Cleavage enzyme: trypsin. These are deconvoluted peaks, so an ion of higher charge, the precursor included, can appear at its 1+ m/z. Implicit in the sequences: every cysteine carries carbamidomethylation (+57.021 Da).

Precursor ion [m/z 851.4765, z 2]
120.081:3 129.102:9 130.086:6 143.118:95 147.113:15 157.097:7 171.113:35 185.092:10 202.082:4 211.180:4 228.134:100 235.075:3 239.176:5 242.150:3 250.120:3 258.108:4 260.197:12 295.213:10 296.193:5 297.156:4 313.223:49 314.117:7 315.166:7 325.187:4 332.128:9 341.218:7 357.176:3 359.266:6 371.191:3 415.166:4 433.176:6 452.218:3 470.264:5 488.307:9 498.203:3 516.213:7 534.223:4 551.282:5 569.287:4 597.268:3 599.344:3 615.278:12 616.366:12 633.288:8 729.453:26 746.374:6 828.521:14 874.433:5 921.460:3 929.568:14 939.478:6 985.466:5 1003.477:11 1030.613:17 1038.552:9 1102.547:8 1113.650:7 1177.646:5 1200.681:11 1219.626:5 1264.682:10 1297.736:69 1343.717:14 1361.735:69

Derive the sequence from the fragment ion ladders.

Charge 2+ and m/z 851.4765 put the neutral mass of the precursor at 1700.938 Da.

y ladder from the C-terminus, baseline water + proton = 19.018:
y1 147.113: +128.095 = K
y2 260.197: +113.084 = L/I
y3 359.266: +99.069 = V
y4 488.307: +129.041 = E
y5 616.366: +128.059 = Q
y6 729.453: +113.087 = L/I
y7 828.521: +99.068 = V
y8 929.568: +101.047 = T
y9 1030.613: +101.045 = T
y10 1177.646: +147.033 = M(+15.99)
y11 1264.682: +87.036 = S
y12 1361.735: +97.053 = P
Spacing between the final y ion and MH+: 340.21 = an open gap

b series, read from the N-terminus, starting from a proton (1.007):
b2 171.113: +170.106 = a gap that fits A + V, or G + L/I (order open)
b3 228.134: +57.021 = G
b4 341.218: +113.084 = L/I
b ion 874.433: +533.215 = an open gap

Partial sequence: <170.106>GLPSM[Oxidation]TTVLQEVLK. I and L are not distinguished.

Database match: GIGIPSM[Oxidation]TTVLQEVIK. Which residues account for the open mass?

170.106: GI, 170.106 by calculation
The whole peptide comes to 1700.938 Da, against 1700.938 measured.

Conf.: 99%
Ion assignments: 228.134 b3+, 143.118 a2+, 1361.735 y12+, 1297.736 y12-CH4SO+, 313.223 a4+, 171.113 b2+, 729.453 y6+, 1030.613 y9+, 147.113 y1+, 828.521 y7+, 1343.717 y12-H2O+, 929.568 y8+, 260.197 y2+, 616.366 y5+, 1200.681 y11-CH4SO+, 1264.682 y11+, 185.092 internal-PS, 129.102 y1-H2O+, 332.128 internal-PSM[Oxidation], 488.307 y4+, 633.288 internal-PSM[Oxidation]TTV, 157.097 internal-PS-CO, 314.117 internal-PSM[Oxidation]-H2O, 1113.650 y10-CH4SO+, 341.218 b4+, 359.266 y3+, 433.176 internal-PSM[Oxidation]T, 130.086 y1-NH3+, 874.433 b9+, 470.264 internal-VLQE, 1177.646 y10+, 534.223 internal-PSM[Oxidation]TT, 258.108 internal-QE, 371.191 internal-LQE, 242.150 internal-LQ, 599.344 y5-NH3+, 235.075 internal-SM[Oxidation], 357.176 internal-QEV